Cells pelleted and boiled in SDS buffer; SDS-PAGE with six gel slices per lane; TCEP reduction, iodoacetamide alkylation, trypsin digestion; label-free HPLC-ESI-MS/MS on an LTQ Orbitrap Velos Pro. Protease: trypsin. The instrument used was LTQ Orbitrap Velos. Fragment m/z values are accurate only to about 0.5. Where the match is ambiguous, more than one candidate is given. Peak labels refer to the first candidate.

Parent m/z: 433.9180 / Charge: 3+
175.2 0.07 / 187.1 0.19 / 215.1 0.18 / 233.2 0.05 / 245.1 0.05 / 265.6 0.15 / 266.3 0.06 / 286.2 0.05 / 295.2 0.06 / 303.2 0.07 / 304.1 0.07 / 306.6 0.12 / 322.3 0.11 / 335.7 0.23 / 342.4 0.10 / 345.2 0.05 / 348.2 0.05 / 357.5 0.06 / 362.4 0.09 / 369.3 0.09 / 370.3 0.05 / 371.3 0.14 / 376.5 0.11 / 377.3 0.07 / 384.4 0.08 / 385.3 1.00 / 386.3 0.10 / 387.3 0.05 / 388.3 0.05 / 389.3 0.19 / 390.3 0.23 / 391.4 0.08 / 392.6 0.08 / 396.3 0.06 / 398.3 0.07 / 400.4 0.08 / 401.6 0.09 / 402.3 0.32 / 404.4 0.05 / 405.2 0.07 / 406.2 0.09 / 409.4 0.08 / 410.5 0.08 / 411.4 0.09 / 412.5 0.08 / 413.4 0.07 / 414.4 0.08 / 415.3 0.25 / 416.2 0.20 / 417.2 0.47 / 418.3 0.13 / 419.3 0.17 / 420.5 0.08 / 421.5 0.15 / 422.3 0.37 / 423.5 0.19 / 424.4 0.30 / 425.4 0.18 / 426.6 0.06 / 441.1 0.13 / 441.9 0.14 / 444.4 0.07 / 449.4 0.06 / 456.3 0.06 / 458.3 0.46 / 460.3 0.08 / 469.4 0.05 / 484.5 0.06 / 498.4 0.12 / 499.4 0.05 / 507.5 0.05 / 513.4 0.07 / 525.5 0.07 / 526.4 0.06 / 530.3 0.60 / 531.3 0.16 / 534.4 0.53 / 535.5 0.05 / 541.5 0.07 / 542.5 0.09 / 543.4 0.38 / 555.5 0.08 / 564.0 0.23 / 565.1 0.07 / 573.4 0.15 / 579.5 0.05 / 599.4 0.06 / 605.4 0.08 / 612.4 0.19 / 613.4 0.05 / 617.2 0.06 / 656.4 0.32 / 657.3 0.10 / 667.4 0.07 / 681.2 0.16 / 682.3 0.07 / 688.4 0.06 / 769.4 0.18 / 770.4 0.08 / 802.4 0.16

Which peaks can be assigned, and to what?
385.3 is y3 | 458.3 is b9++ | 543.4 is y10++ | 187.1 is a2 | 612.4 is y5 | 215.1 is b2 | 419.3 is b4 | 802.4 is b8 | 498.4 is y4 | 342.4 is y6++ | 386.3 is y3 isotope | 175.2 is y1 | 688.4 is b7 | 613.4 is y5 isotope | 499.4 is y4 isotope

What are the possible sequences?
1. TIGFPTANLPLR, very strong

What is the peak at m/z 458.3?
m/z 458.3 is labelled b9++, which refers to the first 9 residues (TIGFPTANL), charge 2+.